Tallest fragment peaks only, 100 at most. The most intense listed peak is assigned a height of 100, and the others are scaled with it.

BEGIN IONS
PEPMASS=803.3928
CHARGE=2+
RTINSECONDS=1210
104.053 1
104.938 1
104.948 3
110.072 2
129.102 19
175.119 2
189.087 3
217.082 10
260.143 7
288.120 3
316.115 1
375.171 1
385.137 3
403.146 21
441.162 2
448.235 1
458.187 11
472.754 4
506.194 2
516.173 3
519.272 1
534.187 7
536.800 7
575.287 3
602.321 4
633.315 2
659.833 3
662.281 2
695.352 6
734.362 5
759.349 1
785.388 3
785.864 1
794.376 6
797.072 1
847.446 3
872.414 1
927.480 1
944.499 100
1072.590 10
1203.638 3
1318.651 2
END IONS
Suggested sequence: SEADMKPLTNAAVCR (confidence 0.99)
PTMs: none
Molecular formula: C65H112N20O23S2
Intensity explained: 80%
Backbone bonds with an ion: 11 of 14
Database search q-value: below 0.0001
Source protein: DNA topoisomerase (Amuc_0898, B2UQJ6)
Protein's organism: Akkermansia muciniphila
Precursor neutral mass: 1604.771 Da
Stretches of unproven order: S1-E2, A12-C14
Peak annotations: 104.053 is imm M; 175.119 is y1; 189.087 is a2; 217.082 is b2; 260.143 is int. MK; 288.120 is b3; 316.115 is int. EAD; 375.171 is int. DMK; 385.137 is b4-H2O; 403.146 is b4; 448.235 is y4; 472.754 is y9^2; 506.194 is a5; 516.173 is b5-H2O; 519.272 is y5; 534.187 is b5; 536.800 is y10^2; 602.321 is y11^2; 633.315 is y6; 659.833 is y12^2; 662.281 is b6; 695.352 is y13^2; 734.362 is y7; 847.446 is y8; 872.414 is b8; 927.480 is y9-NH3; 944.499 is y9; 1072.590 is y10; 1203.638 is y11; 1318.651 is y12

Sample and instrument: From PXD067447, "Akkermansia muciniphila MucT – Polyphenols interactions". The biological source of the sample is Akkermansia muciniphila ATCC BAA-835. The sample: strain: MucT (ATCC BAA-835); material: cells; medium: basal medium; treatment: vehicle control; time: 21 h. Proteins were cut into peptides with trypsin. MS instrument: Orbitrap Exploris 480 | fragmentation: HCD.